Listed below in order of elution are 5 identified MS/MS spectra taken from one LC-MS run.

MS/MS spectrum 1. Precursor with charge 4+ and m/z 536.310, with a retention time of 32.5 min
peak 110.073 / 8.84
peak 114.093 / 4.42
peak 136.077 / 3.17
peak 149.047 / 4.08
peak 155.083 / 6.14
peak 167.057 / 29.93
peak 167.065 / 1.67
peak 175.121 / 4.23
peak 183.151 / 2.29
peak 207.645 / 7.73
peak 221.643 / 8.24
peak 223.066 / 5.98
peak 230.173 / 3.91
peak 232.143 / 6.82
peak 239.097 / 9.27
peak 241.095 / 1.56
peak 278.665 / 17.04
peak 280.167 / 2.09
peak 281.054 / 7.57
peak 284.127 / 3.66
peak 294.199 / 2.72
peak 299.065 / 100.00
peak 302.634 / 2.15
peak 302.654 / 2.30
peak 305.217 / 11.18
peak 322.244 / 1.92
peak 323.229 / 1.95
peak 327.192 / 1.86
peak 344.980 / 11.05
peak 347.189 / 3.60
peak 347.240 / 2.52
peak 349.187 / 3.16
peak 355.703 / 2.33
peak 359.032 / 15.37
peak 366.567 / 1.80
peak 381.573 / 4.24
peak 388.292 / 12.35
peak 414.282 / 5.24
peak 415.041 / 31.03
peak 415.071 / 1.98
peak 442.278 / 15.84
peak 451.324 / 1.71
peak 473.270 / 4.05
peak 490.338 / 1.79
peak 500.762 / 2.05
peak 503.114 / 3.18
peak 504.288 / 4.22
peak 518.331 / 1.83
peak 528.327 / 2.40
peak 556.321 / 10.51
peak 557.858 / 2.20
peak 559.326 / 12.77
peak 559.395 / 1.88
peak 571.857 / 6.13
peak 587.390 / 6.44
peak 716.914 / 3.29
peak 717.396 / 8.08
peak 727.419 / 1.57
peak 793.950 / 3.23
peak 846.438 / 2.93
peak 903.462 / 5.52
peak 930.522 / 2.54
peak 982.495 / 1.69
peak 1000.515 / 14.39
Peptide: [+304.2071]-HNPGK[+304.2071]PGEGTPISSR (prob. 0.99)
Measured neutral mass: 2141.211 Da
Peak labels:
  175.121 y1
  349.187 y3
  559.326 y5
  280.167 y5²⁺
  717.396 y7
  846.438 y8
  903.462 y9
  1000.515 y10
  500.762 y10²⁺
  716.914 y11²⁺
  793.950 y13²⁺
  442.278 b1
  221.643 b1²⁺
  556.321 b2
  278.665 b2²⁺
  327.192 b3²⁺
  355.703 b4²⁺
  571.857 b5²⁺
  381.573 b5³⁺
  347.189 b4-NH3²⁺
  414.282 a1
  528.327 a2
  284.127 internal PGE
  587.390 internal PGK[+304.2071]
  110.073 Imm-H
  305.217 whole tag

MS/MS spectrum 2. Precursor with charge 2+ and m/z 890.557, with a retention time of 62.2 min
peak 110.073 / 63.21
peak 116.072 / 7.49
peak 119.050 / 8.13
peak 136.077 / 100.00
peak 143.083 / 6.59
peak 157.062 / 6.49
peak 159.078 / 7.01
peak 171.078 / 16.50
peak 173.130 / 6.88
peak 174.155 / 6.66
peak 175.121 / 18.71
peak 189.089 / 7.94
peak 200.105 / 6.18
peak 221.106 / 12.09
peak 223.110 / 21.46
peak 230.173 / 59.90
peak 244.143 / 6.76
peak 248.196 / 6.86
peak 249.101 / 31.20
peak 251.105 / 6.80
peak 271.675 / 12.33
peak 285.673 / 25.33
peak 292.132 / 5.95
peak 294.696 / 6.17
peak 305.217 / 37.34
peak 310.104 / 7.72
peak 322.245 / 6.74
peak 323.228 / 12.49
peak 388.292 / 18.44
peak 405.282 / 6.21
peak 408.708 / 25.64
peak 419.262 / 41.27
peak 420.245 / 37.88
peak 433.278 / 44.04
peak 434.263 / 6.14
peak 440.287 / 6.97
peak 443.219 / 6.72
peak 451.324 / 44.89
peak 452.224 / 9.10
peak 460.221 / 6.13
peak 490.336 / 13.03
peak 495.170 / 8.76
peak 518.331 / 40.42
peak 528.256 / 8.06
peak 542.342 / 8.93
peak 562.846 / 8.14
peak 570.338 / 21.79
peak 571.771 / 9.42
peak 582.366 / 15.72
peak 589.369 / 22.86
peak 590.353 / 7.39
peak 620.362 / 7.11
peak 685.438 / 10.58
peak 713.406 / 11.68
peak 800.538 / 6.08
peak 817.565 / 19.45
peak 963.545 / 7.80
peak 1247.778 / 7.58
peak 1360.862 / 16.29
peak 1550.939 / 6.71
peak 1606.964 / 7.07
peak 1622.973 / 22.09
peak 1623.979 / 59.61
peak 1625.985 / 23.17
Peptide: [+304.2071]-DISTLEPLK[+304.2071]R (prob. 0.90)
Measured neutral mass: 1779.099 Da
Peak labels:
  175.121 y1
  817.565 y4
  1247.778 y8
  1360.862 y9
  420.245 b1
  620.362 b3
  963.545 b6
  800.538 y4-NH3
  305.217 whole tag

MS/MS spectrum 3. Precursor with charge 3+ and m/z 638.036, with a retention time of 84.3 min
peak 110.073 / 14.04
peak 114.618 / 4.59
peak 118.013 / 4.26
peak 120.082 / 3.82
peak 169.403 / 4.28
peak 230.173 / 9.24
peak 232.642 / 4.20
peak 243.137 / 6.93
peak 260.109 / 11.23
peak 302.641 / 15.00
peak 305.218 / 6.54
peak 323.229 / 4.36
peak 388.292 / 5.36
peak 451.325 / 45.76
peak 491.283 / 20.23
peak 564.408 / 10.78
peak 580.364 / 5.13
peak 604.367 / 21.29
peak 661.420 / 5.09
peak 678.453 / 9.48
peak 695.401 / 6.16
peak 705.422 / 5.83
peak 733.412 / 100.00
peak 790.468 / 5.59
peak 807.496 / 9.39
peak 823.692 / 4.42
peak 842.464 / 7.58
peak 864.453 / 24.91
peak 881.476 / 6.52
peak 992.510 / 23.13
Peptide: [+304.2071]-ADLEMQIENLK[+304.2071] (prob. 0.99)
Measured neutral mass: 1911.086 Da
Peak labels:
  451.325 y1
  564.408 y2
  678.453 y3
  807.496 y4
  491.283 b2
  604.367 b3
  733.412 b4
  864.453 b5
  992.510 b6
  661.420 y3-NH3
  790.468 y4-NH3
  243.137 internal LE
  260.109 internal MQ
  305.218 whole tag

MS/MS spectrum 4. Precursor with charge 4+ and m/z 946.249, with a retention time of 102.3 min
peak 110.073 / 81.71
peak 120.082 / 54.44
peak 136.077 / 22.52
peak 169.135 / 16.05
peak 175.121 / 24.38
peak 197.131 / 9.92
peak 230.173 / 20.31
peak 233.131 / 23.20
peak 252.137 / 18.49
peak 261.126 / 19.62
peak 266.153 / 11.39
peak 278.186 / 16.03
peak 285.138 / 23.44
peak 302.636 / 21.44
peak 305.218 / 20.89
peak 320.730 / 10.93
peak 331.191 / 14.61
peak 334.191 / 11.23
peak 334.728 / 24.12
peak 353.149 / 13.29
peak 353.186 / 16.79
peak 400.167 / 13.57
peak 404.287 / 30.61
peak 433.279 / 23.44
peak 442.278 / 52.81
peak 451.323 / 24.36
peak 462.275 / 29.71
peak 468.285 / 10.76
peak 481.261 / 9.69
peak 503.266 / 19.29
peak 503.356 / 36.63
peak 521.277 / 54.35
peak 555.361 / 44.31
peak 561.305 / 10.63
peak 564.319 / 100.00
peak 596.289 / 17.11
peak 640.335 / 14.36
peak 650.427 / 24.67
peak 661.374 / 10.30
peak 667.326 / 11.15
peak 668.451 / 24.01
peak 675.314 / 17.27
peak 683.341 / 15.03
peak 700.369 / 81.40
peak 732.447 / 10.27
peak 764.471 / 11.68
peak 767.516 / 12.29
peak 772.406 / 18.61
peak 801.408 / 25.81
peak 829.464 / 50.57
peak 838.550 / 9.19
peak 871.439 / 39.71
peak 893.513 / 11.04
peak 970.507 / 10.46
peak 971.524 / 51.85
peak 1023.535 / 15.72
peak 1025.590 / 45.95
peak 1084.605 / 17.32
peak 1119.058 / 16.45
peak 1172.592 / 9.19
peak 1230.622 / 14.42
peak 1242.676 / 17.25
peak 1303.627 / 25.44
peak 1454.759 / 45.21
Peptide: [+304.2071]-GAMPPAPVPPGTPAPPGPATMMPDGTLGLTPPTTER (prob. 0.90)
Measured neutral mass: 3780.967 Da
Peak labels:
  175.121 y1
  700.369 y6
  801.408 y7
  971.524 y9
  1084.605 y10
  1242.676 y12
  1454.759 y14
  1119.058 y22²⁺
  433.279 b2
  564.319 b3
  661.374 b4
  829.464 b6
  1025.590 b8
  683.341 y6-NH3
  252.137 internal PPG
  266.153 internal PPA
  353.186 internal PPGT
  462.275 internal PPAPV
  521.277 internal PPGTPA
  305.218 whole tag

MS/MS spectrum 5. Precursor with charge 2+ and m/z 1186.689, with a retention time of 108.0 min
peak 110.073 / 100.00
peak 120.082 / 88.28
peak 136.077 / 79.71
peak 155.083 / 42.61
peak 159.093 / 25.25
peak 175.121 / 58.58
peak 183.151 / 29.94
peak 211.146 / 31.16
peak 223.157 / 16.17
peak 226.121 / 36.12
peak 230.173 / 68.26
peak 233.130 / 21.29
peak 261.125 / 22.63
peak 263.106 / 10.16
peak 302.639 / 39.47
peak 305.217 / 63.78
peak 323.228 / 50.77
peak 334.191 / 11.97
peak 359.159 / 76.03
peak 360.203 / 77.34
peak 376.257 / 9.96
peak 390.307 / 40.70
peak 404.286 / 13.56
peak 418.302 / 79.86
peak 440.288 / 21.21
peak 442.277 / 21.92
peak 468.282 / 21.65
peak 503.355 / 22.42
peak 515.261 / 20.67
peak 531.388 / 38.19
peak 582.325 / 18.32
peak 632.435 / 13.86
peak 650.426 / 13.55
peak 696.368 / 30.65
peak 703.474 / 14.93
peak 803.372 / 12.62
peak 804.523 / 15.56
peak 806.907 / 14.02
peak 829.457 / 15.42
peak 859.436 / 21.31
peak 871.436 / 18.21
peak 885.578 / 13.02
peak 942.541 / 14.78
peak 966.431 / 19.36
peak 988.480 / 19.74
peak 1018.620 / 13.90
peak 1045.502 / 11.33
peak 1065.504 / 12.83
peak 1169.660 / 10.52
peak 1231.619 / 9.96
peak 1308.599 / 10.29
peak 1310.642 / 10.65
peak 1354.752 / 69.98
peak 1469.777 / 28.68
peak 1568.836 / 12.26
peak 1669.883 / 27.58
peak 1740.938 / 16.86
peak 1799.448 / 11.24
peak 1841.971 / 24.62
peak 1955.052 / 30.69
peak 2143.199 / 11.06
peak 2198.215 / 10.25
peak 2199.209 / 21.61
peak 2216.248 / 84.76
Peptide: [+304.2071]-ILTATVDNANILLQIDNAR (prob. 0.99)
Measured neutral mass: 2371.363 Da
Peak labels:
  175.121 y1
  360.203 y3
  829.457 y7
  942.541 y8
  1169.660 y10
  1354.752 y12
  1469.777 y13
  1568.836 y14
  1669.883 y15
  1740.938 y16
  1841.971 y17
  1955.052 y18
  418.302 b1
  531.388 b2
  632.435 b3
  703.474 b4
  804.523 b5
  1018.620 b7
  2198.215 b18
  885.578 b6-H2O
  390.307 a1
  305.217 whole tag
  2199.209 b18 M+1

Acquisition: The sample was taken from Mus musculus. The study used XRNAX RNA-protein interactome capture after UV crosslinking of mouse brain homogenates to profile RNA-bound proteins in dysmyelinated (shiverer) brain compared with wild type, alongside whole brain proteomics. Homogenization by cryo-pulverization or Dounce homogenization was also compared. Samples were TMT-multiplexed, so each run holds several conditions. Proteolysis: trypsin. Spectra from Q Exactive HF-X, fragmentation method HCD.